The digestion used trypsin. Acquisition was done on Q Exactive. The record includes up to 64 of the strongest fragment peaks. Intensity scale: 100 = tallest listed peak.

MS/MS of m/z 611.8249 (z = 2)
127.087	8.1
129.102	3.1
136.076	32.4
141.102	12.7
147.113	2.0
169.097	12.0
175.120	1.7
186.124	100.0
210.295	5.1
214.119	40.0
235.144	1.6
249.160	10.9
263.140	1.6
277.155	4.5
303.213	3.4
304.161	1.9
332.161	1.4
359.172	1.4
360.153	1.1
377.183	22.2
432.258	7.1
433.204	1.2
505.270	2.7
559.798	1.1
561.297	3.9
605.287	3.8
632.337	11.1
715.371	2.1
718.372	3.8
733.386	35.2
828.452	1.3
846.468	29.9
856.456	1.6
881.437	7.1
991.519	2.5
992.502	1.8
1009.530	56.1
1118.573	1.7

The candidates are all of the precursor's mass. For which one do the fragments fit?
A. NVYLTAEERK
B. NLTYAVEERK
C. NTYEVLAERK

NVYLTAEERK, labeled A. Number of matched b and y ions: 11 for A, 4 for B and 3 for C.

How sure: 99%
Fragment ions: 186.124: a2, 1009.530: y8, 214.119: b2, 733.386: y6, 136.076: immonium Y, 846.468: y7, 377.183: b3, 632.337: y5, 249.160: internal YL-CO, 432.258: y3, 277.155: internal YL, 561.297: y4, 303.213: y2, 129.102: y1-H2O, 505.270: y8++, 991.519: y8-H2O, 715.371: y6-H2O, 147.113: y1, 992.502: y8-NH3, 235.144: internal VY-CO, 263.140: internal VY, 359.172: b3-H2O, 828.452: y7-H2O, 360.153: b3-NH3